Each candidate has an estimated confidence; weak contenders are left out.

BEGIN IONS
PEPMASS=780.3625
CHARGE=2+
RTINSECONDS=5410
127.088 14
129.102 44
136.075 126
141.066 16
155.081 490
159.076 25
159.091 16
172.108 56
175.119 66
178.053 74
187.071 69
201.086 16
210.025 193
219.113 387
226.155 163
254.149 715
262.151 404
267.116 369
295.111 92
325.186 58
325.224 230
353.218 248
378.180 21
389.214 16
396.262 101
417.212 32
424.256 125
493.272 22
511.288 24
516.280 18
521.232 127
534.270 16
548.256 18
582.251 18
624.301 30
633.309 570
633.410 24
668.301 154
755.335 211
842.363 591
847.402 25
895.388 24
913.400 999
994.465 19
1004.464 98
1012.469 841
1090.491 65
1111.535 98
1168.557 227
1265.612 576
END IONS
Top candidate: YMPGVVASSFGSDSR, 0.99
Chemical formula: C67H102N18O23S
Theoretical neutral mass: 1558.7086 Da
Error: +1.2 ppm
Bonds covered: 11 of 14
Measured neutral mass: 1558.710 Da
Annotated peaks: 127.09 int PG-CO; 136.08 imm(Y); 141.07 int AS-H2O; 155.08 int PG; 159.08 int AS; 175.12 y1; 254.15 int PGV; 262.15 y2; 267.12 a2; 295.11 b2; 353.22 int PGVV; 424.26 int PGVVA; 511.29 int PGVVAS; 521.23 y5; 548.26 b5; 624.30 y13-H2O^2; 633.31 y13^2; 668.30 y6; 755.34 y7; 842.36 y8; 895.39 y9-H2O; 913.40 y9; 994.47 y10-H2O; 1012.47 y10; 1111.54 y11; 1168.56 y12; 1265.61 y13

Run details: The sample was obtained from Pseudomonas aeruginosa PAO1. Recorded for this sample: strain: PAO1; material: cell lysate; medium: iron-starvation medium. The protein sample was treated with trypsin for digestion. The mass spectrometer used for acquisition was Q Exactive.